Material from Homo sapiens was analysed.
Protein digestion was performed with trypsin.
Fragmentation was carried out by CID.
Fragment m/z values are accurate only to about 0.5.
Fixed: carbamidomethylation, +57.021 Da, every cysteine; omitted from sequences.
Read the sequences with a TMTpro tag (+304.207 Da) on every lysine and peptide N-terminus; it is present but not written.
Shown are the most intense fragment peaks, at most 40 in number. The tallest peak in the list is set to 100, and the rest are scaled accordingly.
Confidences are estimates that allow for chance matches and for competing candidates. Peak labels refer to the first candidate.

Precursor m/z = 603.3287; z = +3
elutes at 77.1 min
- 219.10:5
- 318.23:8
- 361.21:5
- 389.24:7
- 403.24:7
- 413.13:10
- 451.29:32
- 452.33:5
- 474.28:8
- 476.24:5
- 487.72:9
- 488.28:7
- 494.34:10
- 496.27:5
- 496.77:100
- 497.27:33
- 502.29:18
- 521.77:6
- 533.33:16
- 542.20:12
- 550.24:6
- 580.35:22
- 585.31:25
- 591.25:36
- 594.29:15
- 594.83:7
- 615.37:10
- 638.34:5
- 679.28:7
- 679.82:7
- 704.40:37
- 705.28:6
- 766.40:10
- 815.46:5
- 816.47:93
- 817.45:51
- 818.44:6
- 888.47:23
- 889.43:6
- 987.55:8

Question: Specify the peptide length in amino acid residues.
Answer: The peptide is 10 residues long.

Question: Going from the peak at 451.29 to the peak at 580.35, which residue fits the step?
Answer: The residue matching the gap of 129.06 is glutamate (E), residue mass 129.04.

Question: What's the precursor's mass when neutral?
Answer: Result 1806.964 Da; calc: (m/z − 1.00728) × 3.

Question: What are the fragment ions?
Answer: 496.77 [y6^2+]; 816.47 [b4]; 817.45 [b4 iso1]; 451.29 [y1]; 580.35 [y2]; 533.33 [b2]; 766.40 [y4]; 487.72 [y6-H2O^2+]; 679.82 [b9^2+]; 521.77 [b6^2+]; 550.24 [b7^2+]; 638.34 [y8^2+]; 452.33 [y1 iso1]

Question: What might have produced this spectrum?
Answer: DIPWPEGEEK (99%)

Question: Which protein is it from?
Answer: Serine/threonine-protein kinase greatwall (MASTL, Q96GX5), residues 794 to 803.

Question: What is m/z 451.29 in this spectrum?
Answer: The ion y1 accounts for m/z 451.29: the last residue (K), charge 1+.